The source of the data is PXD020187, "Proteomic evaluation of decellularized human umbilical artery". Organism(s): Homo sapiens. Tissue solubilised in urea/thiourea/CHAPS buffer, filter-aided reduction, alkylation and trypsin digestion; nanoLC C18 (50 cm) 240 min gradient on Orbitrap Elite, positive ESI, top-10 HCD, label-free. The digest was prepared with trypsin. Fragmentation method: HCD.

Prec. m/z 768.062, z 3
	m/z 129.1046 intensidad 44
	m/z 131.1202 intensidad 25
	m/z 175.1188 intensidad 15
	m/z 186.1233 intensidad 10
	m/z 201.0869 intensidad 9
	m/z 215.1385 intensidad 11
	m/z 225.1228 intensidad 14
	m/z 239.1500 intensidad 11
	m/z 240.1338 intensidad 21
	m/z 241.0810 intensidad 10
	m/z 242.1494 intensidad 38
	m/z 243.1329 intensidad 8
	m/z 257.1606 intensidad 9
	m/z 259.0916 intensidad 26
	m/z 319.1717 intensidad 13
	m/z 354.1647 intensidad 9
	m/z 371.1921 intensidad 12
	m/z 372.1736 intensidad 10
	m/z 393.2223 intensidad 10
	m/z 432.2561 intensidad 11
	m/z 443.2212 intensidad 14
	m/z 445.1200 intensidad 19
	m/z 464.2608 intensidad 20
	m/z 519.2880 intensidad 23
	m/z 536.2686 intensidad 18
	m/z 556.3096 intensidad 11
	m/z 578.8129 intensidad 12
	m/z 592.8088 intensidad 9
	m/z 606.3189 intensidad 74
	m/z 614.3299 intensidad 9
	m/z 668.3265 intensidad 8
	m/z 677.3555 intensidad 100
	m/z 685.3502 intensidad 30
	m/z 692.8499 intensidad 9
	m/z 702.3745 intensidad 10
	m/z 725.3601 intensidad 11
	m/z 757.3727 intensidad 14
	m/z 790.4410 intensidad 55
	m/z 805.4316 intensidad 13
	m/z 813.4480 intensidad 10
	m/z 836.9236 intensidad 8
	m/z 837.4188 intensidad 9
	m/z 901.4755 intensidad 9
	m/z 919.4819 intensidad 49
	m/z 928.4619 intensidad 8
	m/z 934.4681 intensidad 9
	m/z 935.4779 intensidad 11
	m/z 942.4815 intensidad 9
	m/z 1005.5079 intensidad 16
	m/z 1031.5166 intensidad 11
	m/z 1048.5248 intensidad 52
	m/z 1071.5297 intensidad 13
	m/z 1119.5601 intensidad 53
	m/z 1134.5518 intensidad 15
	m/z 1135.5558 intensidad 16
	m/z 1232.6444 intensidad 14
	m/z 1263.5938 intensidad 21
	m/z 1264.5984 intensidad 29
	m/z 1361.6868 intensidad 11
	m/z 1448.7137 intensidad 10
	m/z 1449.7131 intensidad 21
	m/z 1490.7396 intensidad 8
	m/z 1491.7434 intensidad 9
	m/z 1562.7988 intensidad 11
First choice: LQEEIQLK[Carbamidomethyl]EEAENNLAAFR, probability 85%
PTMs: carbamidomethylation on K8 | Chemical formula: C99H160N28O35 | Calculated monoisotopic mass: 2301.1601 Da | Intensity explained: 23% | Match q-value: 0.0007 | From protein: Desmin (DES, P17661) | Position in protein: 194-212 | Organism: Homo sapiens | Observed mass: 2301.164 Da | Stretches of unproven order: L1-Q2, E4-L7, N13-L15, A17-F18
What each peak is:
y1	175.1188
b2-NH3	225.1228
b2	242.1494
b3-NH3	354.1647
b3	371.1921
y3	393.2223
y4	464.2608
y7	805.4316
y14-NH3²⁺	836.9236
y14-NH3²⁺ iso1	837.4188
y8	934.4681
y8 iso1	935.4779
y9	1005.5079
y10	1134.5518
y10 iso1	1135.5558
y11	1263.5938
y11 iso1	1264.5984
y12	1448.7137